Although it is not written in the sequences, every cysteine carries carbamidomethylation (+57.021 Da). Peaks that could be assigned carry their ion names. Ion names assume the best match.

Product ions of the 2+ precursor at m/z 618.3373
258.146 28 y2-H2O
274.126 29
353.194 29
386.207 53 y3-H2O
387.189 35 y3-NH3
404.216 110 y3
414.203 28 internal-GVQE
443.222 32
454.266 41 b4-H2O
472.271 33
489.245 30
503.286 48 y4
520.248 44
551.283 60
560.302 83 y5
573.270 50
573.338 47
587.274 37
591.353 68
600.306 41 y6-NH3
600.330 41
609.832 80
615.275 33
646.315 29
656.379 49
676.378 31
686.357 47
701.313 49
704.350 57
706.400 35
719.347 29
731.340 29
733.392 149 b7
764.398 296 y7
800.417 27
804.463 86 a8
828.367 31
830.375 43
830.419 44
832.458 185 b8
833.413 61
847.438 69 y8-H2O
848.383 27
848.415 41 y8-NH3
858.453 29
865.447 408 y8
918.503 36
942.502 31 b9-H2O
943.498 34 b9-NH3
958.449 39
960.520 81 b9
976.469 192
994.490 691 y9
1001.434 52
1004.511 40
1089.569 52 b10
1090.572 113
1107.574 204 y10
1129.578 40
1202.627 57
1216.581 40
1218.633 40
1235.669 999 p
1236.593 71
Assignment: KIETFGGVQEK [high]
Elemental formula: C55H90N14O18; Theoretical neutral mass: 1234.6558 Da; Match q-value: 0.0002; Measured neutral mass: 1234.660 Da; Stretches of unproven order: F5-G6

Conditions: The sample was digested using trypsin. The instrument was timsTOF Pro.